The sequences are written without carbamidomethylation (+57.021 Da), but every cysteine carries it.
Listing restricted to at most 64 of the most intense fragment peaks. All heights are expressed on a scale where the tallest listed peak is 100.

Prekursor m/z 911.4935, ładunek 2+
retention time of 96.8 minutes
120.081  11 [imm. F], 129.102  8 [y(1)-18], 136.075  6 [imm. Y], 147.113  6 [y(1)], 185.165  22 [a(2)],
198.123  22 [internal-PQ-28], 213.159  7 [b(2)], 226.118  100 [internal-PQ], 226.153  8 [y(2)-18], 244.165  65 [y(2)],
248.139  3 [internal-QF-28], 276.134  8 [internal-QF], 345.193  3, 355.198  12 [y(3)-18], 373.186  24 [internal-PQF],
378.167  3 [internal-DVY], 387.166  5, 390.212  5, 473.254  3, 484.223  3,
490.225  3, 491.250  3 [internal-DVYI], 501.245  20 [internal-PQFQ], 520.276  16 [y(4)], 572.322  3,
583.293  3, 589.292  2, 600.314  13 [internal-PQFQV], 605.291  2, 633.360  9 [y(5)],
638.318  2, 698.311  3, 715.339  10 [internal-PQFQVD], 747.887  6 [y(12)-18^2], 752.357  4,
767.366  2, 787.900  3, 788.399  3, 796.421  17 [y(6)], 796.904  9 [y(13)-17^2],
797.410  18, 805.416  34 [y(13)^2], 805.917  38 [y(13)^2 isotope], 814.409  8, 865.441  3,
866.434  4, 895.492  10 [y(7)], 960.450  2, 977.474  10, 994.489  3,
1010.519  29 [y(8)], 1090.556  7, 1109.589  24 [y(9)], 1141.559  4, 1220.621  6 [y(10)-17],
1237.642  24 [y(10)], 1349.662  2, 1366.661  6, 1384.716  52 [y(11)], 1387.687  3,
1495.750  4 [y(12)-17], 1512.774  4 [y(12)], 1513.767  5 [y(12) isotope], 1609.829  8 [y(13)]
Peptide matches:
- LVPQFQVDVYIFEPK, 99%
Modified residues: none
Elemental formula: C89H132N18O23
Calculated mass: 1820.9713 Da
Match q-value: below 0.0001
Neutral mass: 1820.972 Da
Order not fixed by the main ion series: L1-V2, F12-E13

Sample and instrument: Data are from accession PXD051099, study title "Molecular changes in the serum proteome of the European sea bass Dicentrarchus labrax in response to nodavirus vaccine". The sample comes from Dicentrarchus labrax. Enzyme used for proteolysis: trypsin. Instrument used: Orbitrap Exploris 480.